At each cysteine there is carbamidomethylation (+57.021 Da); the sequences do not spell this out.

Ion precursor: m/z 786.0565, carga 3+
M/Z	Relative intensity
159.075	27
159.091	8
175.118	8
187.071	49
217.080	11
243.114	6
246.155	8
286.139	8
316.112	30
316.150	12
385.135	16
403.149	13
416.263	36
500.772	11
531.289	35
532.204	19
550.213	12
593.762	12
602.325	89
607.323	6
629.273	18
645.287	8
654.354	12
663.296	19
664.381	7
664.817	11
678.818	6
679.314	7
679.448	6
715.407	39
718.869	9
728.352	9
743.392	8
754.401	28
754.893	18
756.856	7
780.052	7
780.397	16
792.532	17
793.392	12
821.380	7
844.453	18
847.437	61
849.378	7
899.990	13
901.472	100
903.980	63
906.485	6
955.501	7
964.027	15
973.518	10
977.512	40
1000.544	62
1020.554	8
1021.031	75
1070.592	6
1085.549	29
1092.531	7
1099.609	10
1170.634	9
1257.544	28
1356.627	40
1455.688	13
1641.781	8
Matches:
#1 DAESFLWAEHAVVGEIADGLAR (high, 99%)
PTMs: none
Bond coverage: 19 of 21
Observed mass: 2355.148 Da
Order not shown by the fragments: D1-A2, G19-L20
What each peak is: 159.075 [a2], 159.091 [immonium W], 175.118 [y1], 187.071 [b2], 217.080 [internal ES], 246.155 [y2], 286.139 [internal VGE], 316.112 [b3], 385.135 [b4-H2O], 403.149 [b4], 416.263 [y4], 500.772 [y10(2+)], 531.289 [y5], 532.204 [b5-H2O], 550.213 [b5], 593.762 [b10(2+)], 602.325 [y6], 629.273 [b11(2+)], 645.287 [b6-H2O], 654.354 [y13(2+)], 663.296 [b6], 678.818 [b12(2+)], 679.314 [b12(2+) M+1], 715.407 [y7], 718.869 [y14(2+)], 728.352 [b13(2+)], 754.401 [y15(2+)], 756.856 [b14(2+)], 780.052 [p-H2O(3+)], 780.397 [p-NH3(3+)], 821.380 [b15(2+)], 844.453 [y8], 847.437 [y16(2+)], 849.378 [b7], 901.472 [y9], 903.980 [y17(2+)], 977.512 [y18(2+)], 1000.544 [y10], 1021.031 [y19(2+)], 1085.549 [y20(2+)], 1099.609 [y11], 1170.634 [y12], 1257.544 [b11], 1356.627 [b12], 1455.688 [b13], 1641.781 [b15]

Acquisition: Conditions of this sample: run type: standard. Fragmentation mode: HCD. The sample consists of synthetic peptides.